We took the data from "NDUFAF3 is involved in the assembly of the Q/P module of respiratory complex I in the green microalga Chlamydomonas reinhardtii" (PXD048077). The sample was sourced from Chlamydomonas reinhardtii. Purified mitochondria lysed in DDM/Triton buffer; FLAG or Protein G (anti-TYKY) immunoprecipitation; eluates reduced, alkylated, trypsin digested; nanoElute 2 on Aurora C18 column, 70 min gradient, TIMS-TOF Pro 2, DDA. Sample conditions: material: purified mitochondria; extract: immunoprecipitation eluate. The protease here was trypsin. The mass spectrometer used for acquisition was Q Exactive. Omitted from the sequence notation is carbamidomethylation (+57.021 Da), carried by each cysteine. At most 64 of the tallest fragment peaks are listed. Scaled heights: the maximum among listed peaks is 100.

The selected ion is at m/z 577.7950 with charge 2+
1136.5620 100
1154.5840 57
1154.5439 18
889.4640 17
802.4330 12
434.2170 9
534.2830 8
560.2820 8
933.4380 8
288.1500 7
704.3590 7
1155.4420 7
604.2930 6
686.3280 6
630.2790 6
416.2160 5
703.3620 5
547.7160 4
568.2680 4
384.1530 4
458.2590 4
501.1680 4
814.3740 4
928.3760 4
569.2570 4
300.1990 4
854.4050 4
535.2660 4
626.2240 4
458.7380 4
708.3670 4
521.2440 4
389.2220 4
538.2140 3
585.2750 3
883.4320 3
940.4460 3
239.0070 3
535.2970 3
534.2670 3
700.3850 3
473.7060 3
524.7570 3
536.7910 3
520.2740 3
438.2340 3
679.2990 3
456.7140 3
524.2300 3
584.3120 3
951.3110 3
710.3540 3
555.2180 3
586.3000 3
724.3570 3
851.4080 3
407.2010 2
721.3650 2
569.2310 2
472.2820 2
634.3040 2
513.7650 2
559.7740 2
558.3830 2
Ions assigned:
  416.2160 y4
  604.2930 y6 +ST
  703.3620 y7 +V
  802.4330 y8 +V
  889.4640 y9 +S
  513.7650 y10 2+ +H
  434.2170 b4-H2O
  534.2670 b5-NH3
  721.3650 b7-H2O
  933.4380 b9-H2O
  1154.5840 parent
Possible identities: {"QHSVVSTPDGK": 0.99}
Modifications: none
Elemental formula: C48H79N15O18
Calculated mass: 1153.5728 Da
Error: +2.3 ppm
Intensity explained: 29%
Bond coverage: 6 of 10
Source protein: Aminomethyltransferase (CHLRE_03g193750v5, A0A2K3DYI9)
Location: 343-353
Neutral mass: 1153.575 Da
Residues the ladder does not order: S6-T7, P8-K11